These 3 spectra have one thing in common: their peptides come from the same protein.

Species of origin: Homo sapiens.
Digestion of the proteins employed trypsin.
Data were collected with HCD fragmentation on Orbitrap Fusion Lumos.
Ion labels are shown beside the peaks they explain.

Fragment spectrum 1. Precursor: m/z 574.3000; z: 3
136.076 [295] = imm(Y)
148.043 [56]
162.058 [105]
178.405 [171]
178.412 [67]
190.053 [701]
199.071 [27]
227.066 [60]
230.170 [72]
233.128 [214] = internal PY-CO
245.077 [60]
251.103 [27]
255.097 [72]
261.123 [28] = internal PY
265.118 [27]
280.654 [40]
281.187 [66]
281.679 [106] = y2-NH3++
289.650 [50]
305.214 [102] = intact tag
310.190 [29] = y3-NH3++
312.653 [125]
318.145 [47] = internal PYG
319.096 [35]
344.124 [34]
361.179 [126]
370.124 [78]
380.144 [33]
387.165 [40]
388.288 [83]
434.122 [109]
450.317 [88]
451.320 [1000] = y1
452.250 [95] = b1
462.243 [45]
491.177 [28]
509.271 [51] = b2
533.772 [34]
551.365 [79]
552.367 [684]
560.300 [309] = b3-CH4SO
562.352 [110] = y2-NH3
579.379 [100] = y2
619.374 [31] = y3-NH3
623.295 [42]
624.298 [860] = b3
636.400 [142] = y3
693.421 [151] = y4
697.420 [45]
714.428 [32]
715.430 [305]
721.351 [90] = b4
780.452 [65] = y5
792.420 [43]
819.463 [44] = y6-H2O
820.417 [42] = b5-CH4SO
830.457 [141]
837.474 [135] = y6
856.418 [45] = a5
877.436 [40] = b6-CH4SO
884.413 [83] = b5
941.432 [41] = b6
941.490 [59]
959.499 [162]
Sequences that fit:
1. (tmtpro)-M(ox)GDPYGSGGQK(tmtpro) (99%)

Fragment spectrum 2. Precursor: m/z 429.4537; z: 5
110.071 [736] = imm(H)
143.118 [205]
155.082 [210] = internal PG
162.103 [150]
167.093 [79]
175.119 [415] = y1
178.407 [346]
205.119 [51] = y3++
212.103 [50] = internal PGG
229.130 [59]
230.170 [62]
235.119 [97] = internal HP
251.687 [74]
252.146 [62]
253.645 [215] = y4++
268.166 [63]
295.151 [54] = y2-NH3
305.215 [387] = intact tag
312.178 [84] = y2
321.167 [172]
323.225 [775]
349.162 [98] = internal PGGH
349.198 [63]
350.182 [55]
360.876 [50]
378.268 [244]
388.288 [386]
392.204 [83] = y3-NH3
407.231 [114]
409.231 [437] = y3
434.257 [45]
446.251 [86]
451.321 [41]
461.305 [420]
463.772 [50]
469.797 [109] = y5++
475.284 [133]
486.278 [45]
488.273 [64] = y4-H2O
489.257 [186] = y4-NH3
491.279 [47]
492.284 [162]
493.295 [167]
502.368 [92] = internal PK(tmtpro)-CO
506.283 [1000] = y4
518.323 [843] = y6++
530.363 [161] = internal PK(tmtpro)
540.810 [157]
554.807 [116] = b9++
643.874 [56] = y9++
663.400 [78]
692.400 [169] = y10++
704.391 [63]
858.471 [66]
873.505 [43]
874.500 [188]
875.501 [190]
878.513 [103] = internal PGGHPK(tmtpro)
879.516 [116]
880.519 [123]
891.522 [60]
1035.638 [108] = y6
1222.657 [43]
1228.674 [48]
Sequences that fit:
1. (tmtpro)-PGLSTPGGHPK(tmtpro)PPHR (99%)

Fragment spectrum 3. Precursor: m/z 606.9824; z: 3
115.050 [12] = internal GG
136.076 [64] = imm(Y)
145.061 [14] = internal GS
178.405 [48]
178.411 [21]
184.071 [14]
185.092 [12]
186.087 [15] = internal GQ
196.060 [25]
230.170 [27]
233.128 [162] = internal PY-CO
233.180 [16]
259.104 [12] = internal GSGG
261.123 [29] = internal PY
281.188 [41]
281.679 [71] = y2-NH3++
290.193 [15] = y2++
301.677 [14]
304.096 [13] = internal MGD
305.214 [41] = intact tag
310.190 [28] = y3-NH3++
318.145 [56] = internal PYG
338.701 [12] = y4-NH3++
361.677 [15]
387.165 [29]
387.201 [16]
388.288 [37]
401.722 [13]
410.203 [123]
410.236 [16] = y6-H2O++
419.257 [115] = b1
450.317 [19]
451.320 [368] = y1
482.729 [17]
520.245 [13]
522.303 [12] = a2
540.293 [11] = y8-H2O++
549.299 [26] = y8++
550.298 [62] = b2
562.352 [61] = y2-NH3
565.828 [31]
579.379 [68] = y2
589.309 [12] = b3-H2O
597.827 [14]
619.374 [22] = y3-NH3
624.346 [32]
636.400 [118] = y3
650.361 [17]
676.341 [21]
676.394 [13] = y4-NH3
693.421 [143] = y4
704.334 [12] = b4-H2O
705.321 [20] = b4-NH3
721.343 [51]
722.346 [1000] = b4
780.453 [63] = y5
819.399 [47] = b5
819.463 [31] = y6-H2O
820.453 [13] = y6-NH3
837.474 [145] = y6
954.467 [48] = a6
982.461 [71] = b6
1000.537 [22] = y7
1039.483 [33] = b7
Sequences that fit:
1. (tmtpro)-NMGDPYGSGGQK(tmtpro) (99%)

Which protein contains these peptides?
Splicing factor, proline- and glutamine-rich (SFPQ, P23246).

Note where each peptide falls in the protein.
PGLSTPGGHPKPPHR (222-236), NMGDPYGSGGQK (619-630), MGDPYGSGGQK (620-630).

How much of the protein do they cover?
They account for 27 of the protein's 707 residues (4%).